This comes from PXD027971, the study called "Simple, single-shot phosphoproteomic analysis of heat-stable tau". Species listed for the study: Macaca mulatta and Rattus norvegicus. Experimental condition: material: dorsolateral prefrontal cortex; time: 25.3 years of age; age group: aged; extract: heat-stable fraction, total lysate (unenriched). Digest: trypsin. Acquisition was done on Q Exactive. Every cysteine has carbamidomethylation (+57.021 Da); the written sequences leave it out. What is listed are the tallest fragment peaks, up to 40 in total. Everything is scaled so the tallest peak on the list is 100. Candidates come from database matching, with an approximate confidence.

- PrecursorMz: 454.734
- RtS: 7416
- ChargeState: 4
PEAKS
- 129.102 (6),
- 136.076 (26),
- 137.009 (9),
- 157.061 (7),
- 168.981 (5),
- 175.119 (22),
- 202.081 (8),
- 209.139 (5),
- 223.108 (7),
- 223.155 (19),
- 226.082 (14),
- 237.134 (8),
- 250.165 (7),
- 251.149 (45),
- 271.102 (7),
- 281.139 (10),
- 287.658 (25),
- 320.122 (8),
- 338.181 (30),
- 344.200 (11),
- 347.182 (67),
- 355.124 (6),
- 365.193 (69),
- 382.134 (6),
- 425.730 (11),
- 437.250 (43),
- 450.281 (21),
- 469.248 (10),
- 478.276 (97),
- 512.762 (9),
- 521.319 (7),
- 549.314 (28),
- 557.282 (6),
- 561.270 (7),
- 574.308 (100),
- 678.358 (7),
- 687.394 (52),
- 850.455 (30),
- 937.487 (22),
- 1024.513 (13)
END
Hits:
- HLNLAENSSYIHVYR: 99%
Mods: none
Explained intensity: 90%
Bond coverage: 13 of 14
Residues the ladder does not order: H1-L2
Ion assignments: {"immonium Y": 136.076, "y1": 175.119, "int NS": 202.081, "int HV-CO": 209.139, "a2": 223.155, "int HV": 237.134, "b2": 251.149, "y4 2+": 287.658, "y2": 338.181, "y5 2+": 344.200, "b3-H2O": 347.182, "b3": 365.193, "y6 2+": 425.730, "y3": 437.250, "a4": 450.281, "y7 2+": 469.248, "b4": 478.276, "y8 2+": 512.762, "a5": 521.319, "b5": 549.314, "y4-NH3": 557.282, "y9-NH3 2+": 561.270, "y4": 574.308, "b6": 678.358, "y5": 687.394, "y6": 850.455, "y7": 937.487, "y8": 1024.513}